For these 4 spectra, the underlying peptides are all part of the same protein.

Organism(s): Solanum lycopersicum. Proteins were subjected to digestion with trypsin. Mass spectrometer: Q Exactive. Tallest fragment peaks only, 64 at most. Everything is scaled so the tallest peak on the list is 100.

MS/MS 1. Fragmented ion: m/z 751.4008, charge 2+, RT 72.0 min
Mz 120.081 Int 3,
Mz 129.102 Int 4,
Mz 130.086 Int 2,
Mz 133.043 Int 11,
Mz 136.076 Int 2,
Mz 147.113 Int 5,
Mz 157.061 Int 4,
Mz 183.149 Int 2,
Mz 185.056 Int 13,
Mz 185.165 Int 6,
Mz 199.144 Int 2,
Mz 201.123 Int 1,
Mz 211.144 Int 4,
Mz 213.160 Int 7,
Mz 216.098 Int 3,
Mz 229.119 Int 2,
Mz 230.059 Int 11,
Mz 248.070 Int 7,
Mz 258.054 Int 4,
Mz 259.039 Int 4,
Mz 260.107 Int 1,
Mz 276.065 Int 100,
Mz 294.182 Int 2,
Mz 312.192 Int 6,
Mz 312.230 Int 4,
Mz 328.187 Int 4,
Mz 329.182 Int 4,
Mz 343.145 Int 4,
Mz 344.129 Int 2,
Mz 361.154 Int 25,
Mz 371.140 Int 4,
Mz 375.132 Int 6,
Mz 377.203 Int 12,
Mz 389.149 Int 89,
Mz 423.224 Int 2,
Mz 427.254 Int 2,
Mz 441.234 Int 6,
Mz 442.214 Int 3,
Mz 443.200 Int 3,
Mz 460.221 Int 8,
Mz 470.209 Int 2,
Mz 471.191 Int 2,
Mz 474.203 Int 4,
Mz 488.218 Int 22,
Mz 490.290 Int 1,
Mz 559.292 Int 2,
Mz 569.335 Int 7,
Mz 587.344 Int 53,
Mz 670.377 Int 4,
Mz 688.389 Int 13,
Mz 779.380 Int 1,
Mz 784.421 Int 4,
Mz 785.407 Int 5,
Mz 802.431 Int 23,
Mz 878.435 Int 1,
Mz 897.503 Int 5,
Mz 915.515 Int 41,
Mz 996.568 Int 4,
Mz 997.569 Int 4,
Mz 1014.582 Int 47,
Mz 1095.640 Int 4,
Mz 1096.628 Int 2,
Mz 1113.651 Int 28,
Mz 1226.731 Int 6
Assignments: 147.113 [y1] | 377.203 [y3] | 490.290 [y4] | 587.344 [y5] | 688.389 [y6] | 802.431 [y7] | 915.515 [y8] | 1014.582 [y9] | 1113.651 [y10] | 1226.731 [y11] | 276.065 [b2] | 389.149 [b3] | 488.218 [b4] | 129.102 [y1-H2O] | 130.086 [y1-NH3] | 569.335 [y5-H2O] | 670.377 [y6-H2O] | 784.421 [y7-H2O] | 785.407 [y7-NH3] | 897.503 [y8-H2O] | 996.568 [y9-H2O] | 1095.640 [y10-H2O] | 1096.628 [y10-NH3] | 258.054 [b2-H2O] | 371.140 [b3-H2O] | 470.209 [b4-H2O] | 133.043 [a1] | 248.070 [a2] | 361.154 [a3] | 460.221 [a4] | 183.149 [internal PL-CO] | 185.165 [internal IV-CO] | 199.144 [internal VV] | 201.123 [internal DI-CO] | 211.144 [internal PL] | 213.160 [internal IV] | 216.098 [internal NT] | 229.119 [internal DI] | 294.182 [internal TPL-H2O] | 312.192 [internal TPL] | 312.230 [internal IVV] | 328.187 [internal DIV] | 329.182 [internal INT] | 427.254 [internal DIVV] | 441.234 [internal PLTE] | 997.569 [y9-H2O 13C]
Leading candidate: C[+57.0215]DIVVINTPLTEK
P(correct): 99%

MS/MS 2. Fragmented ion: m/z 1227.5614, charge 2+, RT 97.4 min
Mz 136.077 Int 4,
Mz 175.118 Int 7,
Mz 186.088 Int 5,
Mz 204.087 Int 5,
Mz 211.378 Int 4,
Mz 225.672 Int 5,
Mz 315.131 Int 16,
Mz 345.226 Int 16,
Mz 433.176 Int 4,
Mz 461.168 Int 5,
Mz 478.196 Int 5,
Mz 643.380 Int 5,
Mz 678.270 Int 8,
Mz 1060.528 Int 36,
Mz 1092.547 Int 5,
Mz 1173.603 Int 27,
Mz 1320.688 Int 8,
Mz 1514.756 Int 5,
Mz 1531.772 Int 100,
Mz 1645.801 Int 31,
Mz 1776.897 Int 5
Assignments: 175.118 [y1] | 345.226 [y3] | 643.380 [y6] | 1060.528 [y10] | 1173.603 [y11] | 1320.688 [y12] | 1531.772 [y14] | 1645.801 [y15] | 186.088 [b2] | 315.131 [b3] | 478.196 [b4] | 678.270 [b6] | 1514.756 [y14-NH3] | 461.168 [b4-NH3] | 136.077 [imm. Y]
Leading candidate: ANEYAEMNPNFLGC[+57.0215]AENALGIR
P(correct): 99%

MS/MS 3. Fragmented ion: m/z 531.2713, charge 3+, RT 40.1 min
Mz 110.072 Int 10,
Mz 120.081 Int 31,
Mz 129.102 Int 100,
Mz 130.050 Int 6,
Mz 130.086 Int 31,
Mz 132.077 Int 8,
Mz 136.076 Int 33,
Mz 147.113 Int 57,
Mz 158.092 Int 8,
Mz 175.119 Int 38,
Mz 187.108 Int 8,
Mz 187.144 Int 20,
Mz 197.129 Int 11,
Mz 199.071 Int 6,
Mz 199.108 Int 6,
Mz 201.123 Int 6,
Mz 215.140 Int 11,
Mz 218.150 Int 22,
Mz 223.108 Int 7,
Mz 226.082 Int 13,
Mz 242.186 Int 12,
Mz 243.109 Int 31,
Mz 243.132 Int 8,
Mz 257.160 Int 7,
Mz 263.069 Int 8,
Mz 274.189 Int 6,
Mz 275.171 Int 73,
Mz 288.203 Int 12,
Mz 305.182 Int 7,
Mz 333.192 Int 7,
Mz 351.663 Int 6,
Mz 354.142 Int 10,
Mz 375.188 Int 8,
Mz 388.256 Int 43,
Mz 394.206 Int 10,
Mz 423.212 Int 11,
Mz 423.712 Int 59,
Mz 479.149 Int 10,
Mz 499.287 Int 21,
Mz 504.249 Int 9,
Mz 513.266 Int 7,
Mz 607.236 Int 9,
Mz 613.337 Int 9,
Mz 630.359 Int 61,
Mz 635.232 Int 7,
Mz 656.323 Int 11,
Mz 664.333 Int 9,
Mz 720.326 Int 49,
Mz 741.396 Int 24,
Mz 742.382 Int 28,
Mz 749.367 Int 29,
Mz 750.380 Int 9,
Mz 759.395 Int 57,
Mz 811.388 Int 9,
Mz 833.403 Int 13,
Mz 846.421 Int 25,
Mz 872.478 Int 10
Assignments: 147.113 [y1] | 218.150 [y2] | 275.171 [y3] | 388.256 [y4] | 630.359 [y6] | 759.395 [y7] | 872.478 [y8] | 242.186 [b2] | 504.249 [b4] | 720.326 [b6] | 833.403 [b7] | 129.102 [y1-H2O] | 130.086 [y1-NH3] | 201.123 [y2-NH3] | 257.160 [y3-H2O] | 499.287 [y5-NH3] | 613.337 [y6-NH3] | 741.396 [y7-H2O] | 742.382 [y7-NH3] | 656.323 [b6-CH4SO] | 351.663 [b6-H2O++] | 215.140 [internal EL-CO] | 243.109 [internal NQ] | 243.132 [internal EL] | 263.069 [internal M[+15.9949]D]
Leading candidate: LKM[+15.9949]DSELENQIGAK
P(correct): 99%

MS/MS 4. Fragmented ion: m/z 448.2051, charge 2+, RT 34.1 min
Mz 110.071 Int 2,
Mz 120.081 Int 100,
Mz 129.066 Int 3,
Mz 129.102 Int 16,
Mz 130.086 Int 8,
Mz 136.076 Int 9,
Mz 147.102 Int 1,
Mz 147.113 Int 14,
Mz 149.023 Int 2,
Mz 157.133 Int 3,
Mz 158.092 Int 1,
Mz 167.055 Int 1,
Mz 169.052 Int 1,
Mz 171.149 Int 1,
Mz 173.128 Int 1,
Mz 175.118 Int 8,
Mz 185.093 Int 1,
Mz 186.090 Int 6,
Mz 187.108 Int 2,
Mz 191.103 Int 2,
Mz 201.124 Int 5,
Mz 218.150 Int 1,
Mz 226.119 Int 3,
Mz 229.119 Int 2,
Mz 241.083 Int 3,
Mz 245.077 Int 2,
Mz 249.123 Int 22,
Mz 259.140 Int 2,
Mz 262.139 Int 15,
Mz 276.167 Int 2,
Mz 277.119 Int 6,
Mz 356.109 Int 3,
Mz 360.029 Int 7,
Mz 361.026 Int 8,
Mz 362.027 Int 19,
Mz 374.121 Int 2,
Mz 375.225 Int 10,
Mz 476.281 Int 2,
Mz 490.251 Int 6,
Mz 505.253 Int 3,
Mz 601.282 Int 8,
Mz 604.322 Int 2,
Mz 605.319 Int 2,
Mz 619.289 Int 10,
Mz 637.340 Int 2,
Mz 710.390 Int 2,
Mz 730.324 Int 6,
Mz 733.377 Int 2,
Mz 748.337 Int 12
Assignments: 147.113 [y1] | 262.139 [y2] | 375.225 [y3] | 490.251 [y4] | 619.289 [y5] | 748.337 [y6] | 277.119 [b2] | 129.102 [y1-H2O] | 130.086 [y1-NH3] | 601.282 [y5-H2O] | 730.324 [y6-H2O] | 249.123 [a2] | 201.124 [internal DL-CO] | 229.119 [internal DL] | 245.077 [internal ED] | 356.109 [internal EED-H2O] | 374.121 [internal EED] | 120.081 [imm. F]
Leading candidate: FEEDLDK
P(correct): 99%

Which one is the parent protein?
Formate dehydrogenase, mitochondrial (fdh, Q5NE18).

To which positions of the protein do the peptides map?
ANEYAEMNPNFLGCAENALGIR (42-63), LKMDSELENQIGAK (226-239), FEEDLDK (240-246), CDIVVINTPLTEK (251-263).

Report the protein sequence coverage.
Of the 381 residues in the protein, the peptides cover 56, or 15%.